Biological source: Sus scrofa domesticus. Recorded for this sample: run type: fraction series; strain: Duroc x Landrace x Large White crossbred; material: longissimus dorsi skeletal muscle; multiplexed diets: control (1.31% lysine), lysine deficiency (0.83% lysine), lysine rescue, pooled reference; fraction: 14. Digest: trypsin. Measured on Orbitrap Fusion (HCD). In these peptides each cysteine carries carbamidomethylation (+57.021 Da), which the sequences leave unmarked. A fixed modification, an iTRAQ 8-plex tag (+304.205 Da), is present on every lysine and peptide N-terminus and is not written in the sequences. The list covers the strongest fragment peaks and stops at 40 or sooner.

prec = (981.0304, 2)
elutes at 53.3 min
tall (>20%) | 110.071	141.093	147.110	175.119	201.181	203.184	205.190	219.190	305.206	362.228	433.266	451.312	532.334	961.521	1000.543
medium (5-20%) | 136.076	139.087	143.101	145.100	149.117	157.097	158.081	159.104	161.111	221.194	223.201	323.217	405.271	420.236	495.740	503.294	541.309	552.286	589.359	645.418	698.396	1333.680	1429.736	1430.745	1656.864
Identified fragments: y1 +R 175.119 | y4 +SQI 503.294 | y9 1000.543 | y14 1429.736 | b1 +G 362.228 | b2 +A 433.266 | b3 +V 532.334 | b4 +G 589.359 | b8 961.521 | b15-NH3 1656.864 | a2 405.271 | y14 iso1 1430.745
Top hit: GAVGLSGDPSALESQIR
P(correct): 0.90
Explained intensity: 40% | Measured neutral mass: 1960.046 Da | Residues whose order the peaks leave open: L5-D8, P9-E13, S14-I16